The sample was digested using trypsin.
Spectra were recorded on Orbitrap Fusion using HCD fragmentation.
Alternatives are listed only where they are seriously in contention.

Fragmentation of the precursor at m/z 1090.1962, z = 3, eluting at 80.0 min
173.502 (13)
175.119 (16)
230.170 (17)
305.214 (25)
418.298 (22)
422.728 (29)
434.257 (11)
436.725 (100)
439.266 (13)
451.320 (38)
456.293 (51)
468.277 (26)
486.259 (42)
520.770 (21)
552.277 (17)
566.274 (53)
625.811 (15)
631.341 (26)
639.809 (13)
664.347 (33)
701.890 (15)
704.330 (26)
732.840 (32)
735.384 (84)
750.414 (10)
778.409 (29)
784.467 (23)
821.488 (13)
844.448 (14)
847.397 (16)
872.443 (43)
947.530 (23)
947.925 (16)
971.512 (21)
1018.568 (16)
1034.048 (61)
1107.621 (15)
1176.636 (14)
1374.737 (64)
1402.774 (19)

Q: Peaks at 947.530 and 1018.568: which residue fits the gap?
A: Gap of 71.038 observed, consistent with residue mass 71.037 for alanine (A).

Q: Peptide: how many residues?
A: It contains 28 residues.

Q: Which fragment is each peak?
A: 175.119 is y_1, 456.293 is y_4, 784.467 is y_8, 947.530 is y_9, 1018.568 is y_10, 1176.636 is y_12, 1374.737 is y_14, 434.257 is b_1, 664.347 is b_3, 735.384 is b_4, 872.443 is b_5, 436.725 is b_5 2+, 971.512 is b_6, 486.259 is b_6 2+, 566.274 is b_7 2+, 639.809 is b_8 2+, 704.330 is b_9 2+, 732.840 is b_10 2+, 947.925 is b_14 2+, 439.266 is y_4-NH3, 844.448 is a_5, 305.214 is whole tag

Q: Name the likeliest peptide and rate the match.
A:
#1 [TMTpro]-ETEAHVC[Carbamidomethyl]FEGLDSDPTGTAYGASIPLAR 99%

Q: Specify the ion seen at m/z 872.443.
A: The identity of the m/z 872.443 peak is b_5: the first 5 residues (ETEAH), charge 1+.

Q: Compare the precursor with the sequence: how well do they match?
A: With a calculated m/z of 1090.1966, the error comes to -0.3 ppm.